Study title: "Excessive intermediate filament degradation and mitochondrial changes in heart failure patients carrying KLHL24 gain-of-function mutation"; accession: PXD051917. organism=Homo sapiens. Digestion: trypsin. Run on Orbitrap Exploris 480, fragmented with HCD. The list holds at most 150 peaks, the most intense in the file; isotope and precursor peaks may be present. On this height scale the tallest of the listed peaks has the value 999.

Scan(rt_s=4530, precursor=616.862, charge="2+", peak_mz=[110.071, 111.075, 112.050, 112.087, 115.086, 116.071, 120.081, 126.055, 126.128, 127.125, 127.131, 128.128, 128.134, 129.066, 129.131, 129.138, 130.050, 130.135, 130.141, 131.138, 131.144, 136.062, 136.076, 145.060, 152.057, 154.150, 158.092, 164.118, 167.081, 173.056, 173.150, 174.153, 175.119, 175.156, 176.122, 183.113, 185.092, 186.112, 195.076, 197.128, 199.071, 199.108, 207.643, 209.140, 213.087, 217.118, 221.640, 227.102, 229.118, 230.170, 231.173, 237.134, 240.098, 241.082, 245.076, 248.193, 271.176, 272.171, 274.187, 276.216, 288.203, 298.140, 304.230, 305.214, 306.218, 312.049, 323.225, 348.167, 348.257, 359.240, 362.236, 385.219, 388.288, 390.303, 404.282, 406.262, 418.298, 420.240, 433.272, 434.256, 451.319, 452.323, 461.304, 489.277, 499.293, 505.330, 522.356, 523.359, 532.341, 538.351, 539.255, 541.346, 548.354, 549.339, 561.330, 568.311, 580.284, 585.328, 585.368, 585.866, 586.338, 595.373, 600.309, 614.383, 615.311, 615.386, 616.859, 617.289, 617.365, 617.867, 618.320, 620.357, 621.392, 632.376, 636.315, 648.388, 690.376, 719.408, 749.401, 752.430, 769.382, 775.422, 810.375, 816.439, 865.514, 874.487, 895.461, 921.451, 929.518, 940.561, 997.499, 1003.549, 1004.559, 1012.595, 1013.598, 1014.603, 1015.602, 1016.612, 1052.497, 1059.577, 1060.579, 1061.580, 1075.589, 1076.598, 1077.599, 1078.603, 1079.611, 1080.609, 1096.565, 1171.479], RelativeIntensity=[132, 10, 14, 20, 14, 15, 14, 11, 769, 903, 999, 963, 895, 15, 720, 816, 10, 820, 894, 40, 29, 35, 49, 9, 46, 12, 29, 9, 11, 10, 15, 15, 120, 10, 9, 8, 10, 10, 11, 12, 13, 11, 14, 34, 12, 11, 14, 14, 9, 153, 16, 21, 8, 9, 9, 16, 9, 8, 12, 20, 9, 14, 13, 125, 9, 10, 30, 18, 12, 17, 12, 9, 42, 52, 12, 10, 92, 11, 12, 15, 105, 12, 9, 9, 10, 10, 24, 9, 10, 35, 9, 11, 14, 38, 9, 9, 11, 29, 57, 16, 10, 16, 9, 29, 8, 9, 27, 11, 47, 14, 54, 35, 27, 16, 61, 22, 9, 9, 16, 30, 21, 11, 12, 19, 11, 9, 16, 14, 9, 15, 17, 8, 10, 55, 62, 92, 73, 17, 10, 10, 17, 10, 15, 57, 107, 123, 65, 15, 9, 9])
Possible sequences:
- (tmtpro)-TIEPEALR (90%)
Mods: a TMTpro tag on the N-terminus; Calculated mass: 1231.7097 Da; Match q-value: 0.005; Organism: Homo sapiens; Observed mass: 1231.709 Da
Fragment ions: 112.087: Imm-R-NH3, 126.128: reporter ion, 127.125: reporter ion, 127.131: reporter ion, 128.128: reporter ion, 128.134: reporter ion, 129.131: reporter ion, 129.138: reporter ion, 130.135: reporter ion, 130.141: reporter ion, 131.138: reporter ion, 131.144: reporter ion, 158.092: y1-NH3, 175.119: y1, 176.122: y1 isotope, 271.176: y2-NH3, 288.203: y2, 305.214: cleaved tag, 306.218: cleaved tag isotope, 359.240: y3, 406.262: b1, 568.311: y5-NH3, 616.859: p 2+, 648.388: b3, 874.487: b5